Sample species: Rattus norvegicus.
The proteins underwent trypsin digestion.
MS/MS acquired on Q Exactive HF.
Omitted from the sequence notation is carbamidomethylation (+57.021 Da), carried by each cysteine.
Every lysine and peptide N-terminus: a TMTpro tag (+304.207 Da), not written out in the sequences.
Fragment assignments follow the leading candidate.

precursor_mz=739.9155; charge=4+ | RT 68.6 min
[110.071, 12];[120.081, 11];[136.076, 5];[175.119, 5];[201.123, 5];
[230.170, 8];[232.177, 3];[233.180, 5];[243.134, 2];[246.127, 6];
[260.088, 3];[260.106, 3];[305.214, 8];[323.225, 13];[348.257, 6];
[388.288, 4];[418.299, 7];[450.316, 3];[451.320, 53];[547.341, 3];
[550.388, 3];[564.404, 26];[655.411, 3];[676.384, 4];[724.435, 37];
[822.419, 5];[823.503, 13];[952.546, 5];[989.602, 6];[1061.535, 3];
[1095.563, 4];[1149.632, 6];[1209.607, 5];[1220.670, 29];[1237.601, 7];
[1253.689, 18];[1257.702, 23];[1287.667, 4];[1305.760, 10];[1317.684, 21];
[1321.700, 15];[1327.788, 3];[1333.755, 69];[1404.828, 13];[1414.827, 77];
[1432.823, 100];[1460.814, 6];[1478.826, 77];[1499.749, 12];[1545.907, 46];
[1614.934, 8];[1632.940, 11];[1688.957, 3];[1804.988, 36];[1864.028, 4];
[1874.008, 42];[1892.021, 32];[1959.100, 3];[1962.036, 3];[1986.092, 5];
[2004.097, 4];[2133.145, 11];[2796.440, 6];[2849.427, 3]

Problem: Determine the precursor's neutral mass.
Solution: Neutral mass = 4 × (m/z − 1.00728) = 2955.633 Da.

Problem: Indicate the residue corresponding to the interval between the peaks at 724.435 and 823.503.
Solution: The residue matching the gap of 99.068 is valine (V), residue mass 99.068.

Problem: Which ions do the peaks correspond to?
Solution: 451.320 y1, 564.404 y2, 724.435 y3, 823.503 y4, 952.546 y5, 989.602 b3, 1149.632 b4, 1220.670 b5, 1333.755 b6, 1432.823 b7, 1545.907 b8, 1632.940 b9, 1804.988 b11, 1892.021 b12, 1614.934 b9-H2O, 1874.008 b12-H2O, 1305.760 a6, 1404.828 a7, 1864.028 a12, 1478.826 p^2, 201.123 internal IS, 243.134 internal LE, 260.088 internal SGD, 260.106 internal VC, 110.071 imm H, 305.214 whole tag

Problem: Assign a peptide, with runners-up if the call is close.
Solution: KHDCALVISGDSLEVCLK [99%]

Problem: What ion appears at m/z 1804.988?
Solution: m/z 1804.988 = b11; the first 11 residues (KHDCALVISGD), charge 1+.

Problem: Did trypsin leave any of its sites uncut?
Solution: Cleavage did not occur after K1; the total is 1.

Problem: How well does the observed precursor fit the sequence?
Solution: Theoretical m/z 739.9159; mass error -0.5 ppm.